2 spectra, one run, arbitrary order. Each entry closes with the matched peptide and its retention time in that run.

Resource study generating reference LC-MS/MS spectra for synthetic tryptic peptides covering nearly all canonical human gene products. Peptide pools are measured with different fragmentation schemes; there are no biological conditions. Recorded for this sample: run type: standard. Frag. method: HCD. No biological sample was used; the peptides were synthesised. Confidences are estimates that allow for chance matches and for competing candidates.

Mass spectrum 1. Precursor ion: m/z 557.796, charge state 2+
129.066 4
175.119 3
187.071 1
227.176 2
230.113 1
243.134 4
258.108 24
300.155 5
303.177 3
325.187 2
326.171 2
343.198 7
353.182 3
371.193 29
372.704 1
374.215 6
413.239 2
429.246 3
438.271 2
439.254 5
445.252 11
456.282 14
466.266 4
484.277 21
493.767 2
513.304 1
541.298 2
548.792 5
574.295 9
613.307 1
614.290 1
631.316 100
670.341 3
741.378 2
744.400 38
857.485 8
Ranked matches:
- AGELLGEAAQR (99%)
Interpreted peaks: 631.316 = y6 | 744.400 = y7 | 371.193 = b4 | 258.108 = b3 | 484.277 = b5 | 456.282 = a5 | 445.252 = y4 | 574.295 = y5 | 857.485 = y8 | 343.198 = a4 | 374.215 = y3 | 300.155 = internal-GEL | 548.792 = precursor-H2O++ | 129.066 = b2 | 243.134 = internal-EL | 466.266 = b5-H2O | 429.246 = y8++ | 303.177 = y2 | 353.182 = b4-H2O | 670.341 = b7 | 175.119 = y1 | 541.298 = b6 | 413.239 = internal-GELL | 227.176 = internal-LL | 741.378 = b8 | 493.767 = y9++ | 372.704 = y7++ | 613.307 = y6-H2O | 187.071 = internal-GE | 513.304 = a6 | 230.113 = a3 | 614.290 = y6-NH3
Recorded at 26.8 min

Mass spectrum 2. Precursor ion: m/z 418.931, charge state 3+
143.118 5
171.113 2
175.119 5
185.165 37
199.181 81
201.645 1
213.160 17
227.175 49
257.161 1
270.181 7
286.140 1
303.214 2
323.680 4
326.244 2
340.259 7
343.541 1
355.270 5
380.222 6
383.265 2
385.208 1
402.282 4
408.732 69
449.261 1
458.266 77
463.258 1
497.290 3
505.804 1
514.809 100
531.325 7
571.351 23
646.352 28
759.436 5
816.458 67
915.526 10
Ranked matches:
- LLLVGIDEVKR (99%)
Interpreted peaks: 514.809 = y9++ | 199.181 = a2 | 458.266 = y8++ | 408.732 = y7++ | 816.458 = y7 | 227.175 = b2 | 185.165 = internal-LV-CO | 646.352 = y5 | 571.351 = y10++ | 213.160 = internal-LV | 915.526 = y8 | 270.181 = internal-LVG | 531.325 = y4 | 340.259 = b3 | 380.222 = y6++ | 759.436 = y6 | 175.119 = y1 | 143.118 = internal-GI-CO | 323.680 = y5++ | 402.282 = y3 | 303.214 = y2 | 383.265 = internal-LLVG | 171.113 = internal-GI | 326.244 = internal-LLV | 449.261 = y8-H2O++ | 385.208 = internal-VGID | 257.161 = y4-H2O++ | 201.645 = y3++ | 343.541 = y9+++ | 286.140 = internal-GID | 505.804 = y9-H2O++
Recorded at 39.1 min